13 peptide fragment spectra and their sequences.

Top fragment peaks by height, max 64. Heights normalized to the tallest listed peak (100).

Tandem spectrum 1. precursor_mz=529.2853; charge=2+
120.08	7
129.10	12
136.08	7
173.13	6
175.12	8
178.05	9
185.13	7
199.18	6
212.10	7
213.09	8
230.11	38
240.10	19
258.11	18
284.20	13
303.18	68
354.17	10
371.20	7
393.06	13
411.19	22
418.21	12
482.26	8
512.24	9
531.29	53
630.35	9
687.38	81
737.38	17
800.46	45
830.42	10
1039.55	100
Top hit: QEIGVLDQR (confidence 99%)
Source protein: ATP-dependent RNA helicase DHX30 (DHX30, Q7L2E3) | Neutral mass: 1056.556 Da
Fragment annotation: 175.12 = y1; 230.11 = a2; 240.10 = b2-H2O; 258.11 = b2; 303.18 = y2; 354.17 = b3-NH3; 371.20 = b3; 411.19 = b4-NH3; 418.21 = y3; 531.29 = y4; 630.35 = y5; 687.38 = y6; 737.38 = b7-H2O; 800.46 = y7

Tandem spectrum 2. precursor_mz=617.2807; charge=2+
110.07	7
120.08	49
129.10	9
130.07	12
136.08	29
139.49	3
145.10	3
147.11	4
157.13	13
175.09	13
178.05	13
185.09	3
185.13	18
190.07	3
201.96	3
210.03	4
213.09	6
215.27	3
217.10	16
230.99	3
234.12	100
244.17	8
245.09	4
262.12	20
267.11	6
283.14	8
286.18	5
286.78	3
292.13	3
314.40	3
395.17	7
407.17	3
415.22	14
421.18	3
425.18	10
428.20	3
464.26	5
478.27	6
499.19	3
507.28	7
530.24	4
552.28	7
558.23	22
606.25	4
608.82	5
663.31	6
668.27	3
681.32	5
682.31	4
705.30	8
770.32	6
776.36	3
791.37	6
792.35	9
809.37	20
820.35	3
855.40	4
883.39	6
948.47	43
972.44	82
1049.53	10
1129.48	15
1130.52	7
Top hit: NFYQEHPDLA (confidence 99%)
Source protein: Probable ATP-dependent RNA helicase DDX5 (DDX5, P17844) | Neutral mass: 1232.547 Da
Fragment annotation: 110.07 = imm(H); 120.08 = imm(F); 136.08 = imm(Y); 185.09 = internal PD-CO; 185.13 = y2-H2O; 213.09 = internal PD; 234.12 = a2; 245.09 = b2-NH3; 262.12 = b2; 267.11 = internal EH; 292.13 = internal YQ; 395.17 = internal QEH; 407.17 = b3-H2O; 415.22 = y4; 425.18 = b3; 552.28 = y5; 558.23 = internal YQEH; 663.31 = y6-H2O; 681.32 = y6; 791.37 = y7-H2O; 792.35 = y7-NH3; 809.37 = y7; 972.44 = y8

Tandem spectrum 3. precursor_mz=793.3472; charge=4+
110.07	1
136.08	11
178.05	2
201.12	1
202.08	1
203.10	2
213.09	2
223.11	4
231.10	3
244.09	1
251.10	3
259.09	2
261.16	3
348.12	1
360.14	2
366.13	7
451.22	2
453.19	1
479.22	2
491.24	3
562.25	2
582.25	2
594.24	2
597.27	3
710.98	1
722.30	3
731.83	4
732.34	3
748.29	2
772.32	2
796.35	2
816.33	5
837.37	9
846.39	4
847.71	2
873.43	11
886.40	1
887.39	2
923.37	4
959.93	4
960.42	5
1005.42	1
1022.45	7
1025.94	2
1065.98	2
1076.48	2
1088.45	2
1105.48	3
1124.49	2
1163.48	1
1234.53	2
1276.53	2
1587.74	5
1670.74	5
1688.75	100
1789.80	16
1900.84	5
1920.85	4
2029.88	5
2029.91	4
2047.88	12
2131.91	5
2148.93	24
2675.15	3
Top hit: YSDLDQSNVTEETPEGEEHHPVADTENK (confidence 99%)
Source protein: SERPINE1 mRNA-binding protein 1 (SERBP1, Q8NC51) | Neutral mass: 3169.360 Da
Fragment annotation: 110.07 = imm(H); 136.08 = imm(Y); 201.12 = internal VT; 202.08 = internal SN; 203.10 = internal TE-CO; 213.09 = internal TE-H2O; 223.11 = a2; 231.10 = internal TE; 244.09 = internal DQ; 251.10 = b2; 259.09 = internal EE; 261.16 = y2; 348.12 = b3-H2O; 360.14 = internal TEE; 366.13 = b3; 451.22 = a4; 479.22 = b4; 491.24 = y4; 594.24 = b5; 597.27 = y16+++; 722.30 = b6; 731.83 = y13++; 796.35 = y14++; 873.43 = y8; 886.40 = y16-H2O++; 923.37 = b8; 959.93 = y17++; 1005.42 = b9-NH3; 1022.45 = b9; 1065.98 = y19-H2O++; 1105.48 = b10-H2O; 1124.49 = y20++; 1234.53 = b11-H2O; 1670.74 = y15-H2O; 1688.75 = y15; 1789.80 = y16; 1900.84 = y17-H2O; 2029.88 = y18-H2O; 2047.88 = y18; 2131.91 = y19-NH3; 2148.93 = y19; 2675.15 = y24-NH3

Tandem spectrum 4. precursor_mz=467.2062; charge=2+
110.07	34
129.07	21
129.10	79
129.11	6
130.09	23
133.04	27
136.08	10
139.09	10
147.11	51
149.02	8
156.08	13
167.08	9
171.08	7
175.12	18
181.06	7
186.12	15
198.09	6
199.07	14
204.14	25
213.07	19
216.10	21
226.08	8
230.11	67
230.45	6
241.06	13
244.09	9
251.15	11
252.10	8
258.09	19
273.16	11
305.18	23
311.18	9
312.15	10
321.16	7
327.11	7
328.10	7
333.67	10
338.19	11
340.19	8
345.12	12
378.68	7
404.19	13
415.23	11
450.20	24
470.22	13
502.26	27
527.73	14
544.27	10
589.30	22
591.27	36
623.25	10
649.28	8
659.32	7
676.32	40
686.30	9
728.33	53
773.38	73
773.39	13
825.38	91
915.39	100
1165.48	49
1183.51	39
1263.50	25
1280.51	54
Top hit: C(+57.02)PSSSGKPN (confidence 99%)
Source protein: Protein LSM12 (LSM12, Q3MHD2) | Neutral mass: 932.398 Da
Fragment annotation: 133.04 = a1; 230.11 = y2; 258.09 = b2; 273.16 = internal SGK; 327.11 = b3-H2O; 345.12 = b3; 378.68 = y8-NH3++; 415.23 = y4; 502.26 = y5; 544.27 = internal PSSSGK; 589.30 = y6; 676.32 = y7; 686.30 = b7-H2O; 773.38 = y8

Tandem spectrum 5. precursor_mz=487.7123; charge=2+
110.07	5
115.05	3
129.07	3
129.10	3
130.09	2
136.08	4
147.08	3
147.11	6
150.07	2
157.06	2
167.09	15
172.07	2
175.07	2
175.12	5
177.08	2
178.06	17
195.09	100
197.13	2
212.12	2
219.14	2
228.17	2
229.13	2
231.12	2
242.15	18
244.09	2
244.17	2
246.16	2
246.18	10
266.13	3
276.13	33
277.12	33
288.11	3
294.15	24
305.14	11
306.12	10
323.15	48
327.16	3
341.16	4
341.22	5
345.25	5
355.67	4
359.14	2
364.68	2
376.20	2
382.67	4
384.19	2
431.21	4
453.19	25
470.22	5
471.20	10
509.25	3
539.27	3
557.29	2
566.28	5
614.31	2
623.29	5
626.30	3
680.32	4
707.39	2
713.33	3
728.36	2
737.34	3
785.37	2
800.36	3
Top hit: SSSSSYGSGR (confidence 90%)
Neutral mass: 973.410 Da
Fragment annotation: 136.08 = imm(Y); 147.08 = a2; 157.06 = b2-H2O; 175.07 = b2; 175.12 = y1; 244.09 = b3-H2O; 305.14 = y6-NH3++; 376.20 = y4; 539.27 = y5; 626.30 = y6; 713.33 = y7; 800.36 = y8

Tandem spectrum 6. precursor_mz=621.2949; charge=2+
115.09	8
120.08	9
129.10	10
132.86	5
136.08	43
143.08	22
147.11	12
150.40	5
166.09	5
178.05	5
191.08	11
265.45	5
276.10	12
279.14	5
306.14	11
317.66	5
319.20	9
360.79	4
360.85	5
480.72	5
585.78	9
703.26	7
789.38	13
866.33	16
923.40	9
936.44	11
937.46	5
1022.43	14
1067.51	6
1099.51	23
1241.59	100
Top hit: AAYFGIYDTAK + a sodium ion in place of a proton (+21.982 Da) (site open) (confidence 90%)
Source protein: ADP/ATP translocase 2 (SLC25A5, P05141) | Neutral mass: 1240.575 Da
Fragment annotation: 115.09 = a2; 120.08 = imm(F); 129.10 = y1-H2O; 136.08 = imm(Y); 143.08 = b2; 147.11 = y1; 306.14 = b3; 319.20 = y3; 585.78 = y10++; 789.38 = y7; 923.40 = b8; 936.44 = y8; 1099.51 = y9; 1241.59 = prec

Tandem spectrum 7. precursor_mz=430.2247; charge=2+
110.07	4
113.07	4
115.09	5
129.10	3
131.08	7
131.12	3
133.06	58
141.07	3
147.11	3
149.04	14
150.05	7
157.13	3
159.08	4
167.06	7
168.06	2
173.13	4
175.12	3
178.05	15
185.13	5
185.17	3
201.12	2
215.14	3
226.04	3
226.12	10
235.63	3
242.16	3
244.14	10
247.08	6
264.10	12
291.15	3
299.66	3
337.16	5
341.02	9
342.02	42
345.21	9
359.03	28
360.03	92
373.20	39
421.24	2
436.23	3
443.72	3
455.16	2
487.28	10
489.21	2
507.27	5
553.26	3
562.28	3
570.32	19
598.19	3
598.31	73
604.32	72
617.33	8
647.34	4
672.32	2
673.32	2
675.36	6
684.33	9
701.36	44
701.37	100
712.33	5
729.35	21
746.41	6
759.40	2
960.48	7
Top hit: GTPPAFNR (confidence 95%)
Source protein: Non-POU domain-containing octamer-binding protein (NONO, Q15233) | Neutral mass: 858.435 Da
Fragment annotation: 131.08 = a2; 141.07 = b2-H2O; 159.08 = b2; 175.12 = y1; 436.23 = y3; 507.27 = y4; 604.32 = y5; 701.37 = y6

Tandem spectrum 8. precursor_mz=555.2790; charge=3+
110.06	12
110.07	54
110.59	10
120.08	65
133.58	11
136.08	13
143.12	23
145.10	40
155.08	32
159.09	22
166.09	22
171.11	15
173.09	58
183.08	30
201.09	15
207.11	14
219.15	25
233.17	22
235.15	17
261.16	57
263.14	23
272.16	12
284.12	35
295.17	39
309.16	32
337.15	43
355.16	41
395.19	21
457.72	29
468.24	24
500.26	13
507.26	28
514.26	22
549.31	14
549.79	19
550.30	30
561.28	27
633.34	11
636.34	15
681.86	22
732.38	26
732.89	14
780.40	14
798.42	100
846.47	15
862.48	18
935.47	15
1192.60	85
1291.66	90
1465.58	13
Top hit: EATAVAWHPVHEGLF (confidence 99%)
Source protein: pre-mRNA 3' end processing protein WDR33 (WDR33, Q9C0J8) | Neutral mass: 1662.815 Da
Fragment annotation: 110.07 = imm(H); 120.08 = imm(F); 143.12 = internal AV-CO; 159.09 = imm(W); 166.09 = y1; 171.11 = internal AV; 173.09 = a2; 183.08 = b2-H2O; 201.09 = b2; 261.16 = y2-H2O; 272.16 = internal TAV; 284.12 = b3-H2O; 355.16 = b4-H2O; 395.19 = internal AWH; 468.24 = y8++; 561.28 = y9++; 633.34 = internal PVHEGL; 681.86 = y12++; 732.38 = y13++; 780.40 = y7-H2O; 798.42 = y7; 935.47 = y8; 1192.60 = y10; 1291.66 = y11

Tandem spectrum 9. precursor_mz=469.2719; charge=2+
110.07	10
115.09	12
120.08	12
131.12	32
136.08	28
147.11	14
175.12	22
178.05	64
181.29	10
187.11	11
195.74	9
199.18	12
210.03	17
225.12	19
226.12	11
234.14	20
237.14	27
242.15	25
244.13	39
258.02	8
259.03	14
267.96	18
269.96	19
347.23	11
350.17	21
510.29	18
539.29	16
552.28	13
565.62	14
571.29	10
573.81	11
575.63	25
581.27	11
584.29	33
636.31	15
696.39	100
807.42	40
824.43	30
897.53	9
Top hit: IQSVYISK (confidence 99%)
Source protein: X-ray repair cross-complementing protein 6 (XRCC6, P12956) | Neutral mass: 936.529 Da
Fragment annotation: 136.08 = imm(Y); 147.11 = y1; 225.12 = b2-NH3; 234.14 = y2; 242.15 = b2; 347.23 = y3; 510.29 = y4; 696.39 = y6; 807.42 = y7-NH3; 824.43 = y7

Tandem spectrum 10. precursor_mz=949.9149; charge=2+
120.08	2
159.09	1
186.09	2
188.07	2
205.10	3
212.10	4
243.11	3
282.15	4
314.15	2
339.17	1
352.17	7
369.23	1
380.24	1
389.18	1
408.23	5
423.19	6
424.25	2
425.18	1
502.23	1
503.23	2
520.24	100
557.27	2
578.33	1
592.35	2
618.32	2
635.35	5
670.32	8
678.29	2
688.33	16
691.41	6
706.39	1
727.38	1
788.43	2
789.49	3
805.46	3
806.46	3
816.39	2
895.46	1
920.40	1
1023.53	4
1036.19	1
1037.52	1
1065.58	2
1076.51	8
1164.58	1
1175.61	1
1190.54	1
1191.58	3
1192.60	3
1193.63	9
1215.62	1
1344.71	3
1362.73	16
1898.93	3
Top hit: NQSQGYNQWQQGQFW (confidence 85%); something unlisted (confidence 15%)
Source protein: Heterogeneous nuclear ribonucleoprotein U (HNRNPU, Q00839) | Neutral mass: 1897.815 Da
Fragment annotation: 120.08 = imm(F); 159.09 = imm(W); 205.10 = y1; 243.11 = b2; 352.17 = y2; 678.29 = b6

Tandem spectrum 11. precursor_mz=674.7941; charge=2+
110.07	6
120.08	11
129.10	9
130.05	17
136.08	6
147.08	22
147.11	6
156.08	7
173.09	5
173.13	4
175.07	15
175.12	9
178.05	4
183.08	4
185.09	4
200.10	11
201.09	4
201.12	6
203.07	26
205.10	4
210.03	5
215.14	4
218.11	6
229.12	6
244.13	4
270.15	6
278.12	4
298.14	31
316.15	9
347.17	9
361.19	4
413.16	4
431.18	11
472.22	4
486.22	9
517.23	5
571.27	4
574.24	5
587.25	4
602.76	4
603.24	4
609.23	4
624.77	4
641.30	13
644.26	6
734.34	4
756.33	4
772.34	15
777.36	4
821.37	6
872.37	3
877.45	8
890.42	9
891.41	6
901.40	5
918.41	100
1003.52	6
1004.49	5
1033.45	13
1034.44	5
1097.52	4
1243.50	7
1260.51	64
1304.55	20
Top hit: DSLDPSFTHAMQ (confidence 99%)
Source protein: KH domain-containing, RNA-binding, signal transduction-associated protein 1 (KHDRBS1, Q07666) | Neutral mass: 1347.574 Da
Fragment annotation: 110.07 = imm(H); 120.08 = imm(F); 130.05 = y1-NH3; 147.08 = y1; 173.13 = internal SL-CO; 175.07 = a2; 185.09 = internal PS; 201.12 = internal SL; 203.07 = b2; 229.12 = internal LD; 278.12 = y2; 298.14 = b3-H2O; 316.15 = b3; 413.16 = b4-H2O; 431.18 = b4; 486.22 = y4; 517.23 = y9++; 587.25 = y5; 734.34 = y6; 821.37 = y7; 901.40 = y8-NH3; 918.41 = y8; 1033.45 = y9

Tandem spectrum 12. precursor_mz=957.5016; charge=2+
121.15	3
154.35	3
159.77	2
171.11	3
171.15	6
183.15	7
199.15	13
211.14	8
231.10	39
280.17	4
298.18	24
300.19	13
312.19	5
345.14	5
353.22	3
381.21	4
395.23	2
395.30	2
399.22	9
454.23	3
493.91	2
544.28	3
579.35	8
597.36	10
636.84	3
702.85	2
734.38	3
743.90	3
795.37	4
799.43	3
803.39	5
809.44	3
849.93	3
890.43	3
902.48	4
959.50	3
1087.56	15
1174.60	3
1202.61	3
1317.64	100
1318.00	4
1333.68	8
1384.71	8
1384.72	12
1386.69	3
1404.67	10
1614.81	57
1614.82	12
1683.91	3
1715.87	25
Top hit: VVTPLSPPTNLHLEANPD (confidence 90%)
Source protein: Fibronectin (FN1, P02751) | Neutral mass: 1912.989 Da
Fragment annotation: 171.15 = a2; 183.15 = internal PL-CO; 199.15 = b2; 211.14 = internal PL; 231.10 = y2; 280.17 = internal VTP-H2O; 298.18 = internal VTP; 300.19 = b3; 312.19 = internal TPL; 345.14 = y3; 395.23 = internal PLSP; 399.22 = internal TPLS; 579.35 = b6-H2O; 597.36 = b6; 702.85 = y13++; 795.37 = y7; 849.93 = y16-NH3++; 890.43 = y8-H2O; 1317.64 = y12; 1386.69 = y13-H2O; 1404.67 = y13; 1614.81 = y15; 1683.91 = b16; 1715.87 = y16

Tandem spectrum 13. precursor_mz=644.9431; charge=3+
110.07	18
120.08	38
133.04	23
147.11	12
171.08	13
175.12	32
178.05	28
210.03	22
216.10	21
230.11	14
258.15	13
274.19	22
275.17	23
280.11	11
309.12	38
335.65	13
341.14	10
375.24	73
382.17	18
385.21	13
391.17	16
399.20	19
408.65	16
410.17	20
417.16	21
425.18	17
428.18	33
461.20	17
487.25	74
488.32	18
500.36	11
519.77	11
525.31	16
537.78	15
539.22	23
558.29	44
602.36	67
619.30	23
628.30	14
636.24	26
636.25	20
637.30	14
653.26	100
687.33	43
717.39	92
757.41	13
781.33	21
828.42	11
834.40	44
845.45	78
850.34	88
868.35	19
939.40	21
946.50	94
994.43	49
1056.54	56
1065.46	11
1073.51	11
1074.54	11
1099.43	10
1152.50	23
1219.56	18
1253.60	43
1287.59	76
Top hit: HTDANNQSAC(+57.02)FEAPDQK (confidence 99%)
Source protein: Protein PRRC2C (PRRC2C, Q9Y520) | Neutral mass: 1931.807 Da
Fragment annotation: 110.07 = imm(H); 120.08 = imm(F); 133.04 = imm(C(cam)); 147.11 = y1; 258.15 = y2-NH3; 275.17 = y2; 341.14 = internal PDQ; 391.17 = b7++; 425.18 = b4; 461.20 = b9-H2O++; 487.25 = y4; 539.22 = b5; 558.29 = y5; 636.24 = b6-NH3; 653.26 = b6; 687.33 = y6; 781.33 = b7; 834.40 = y7; 850.34 = b8-H2O; 868.35 = b8; 939.40 = b9; 994.43 = y8; 1065.46 = y9; 1099.43 = b10; 1152.50 = y10

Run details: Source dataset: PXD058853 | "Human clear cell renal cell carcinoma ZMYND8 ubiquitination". Sample species: Homo sapiens. Proteins were subjected to digestion with trypsin. Spectra were acquired on LTQ Orbitrap Elite. The software merged each recognised isotope cluster into one peak at charge 1.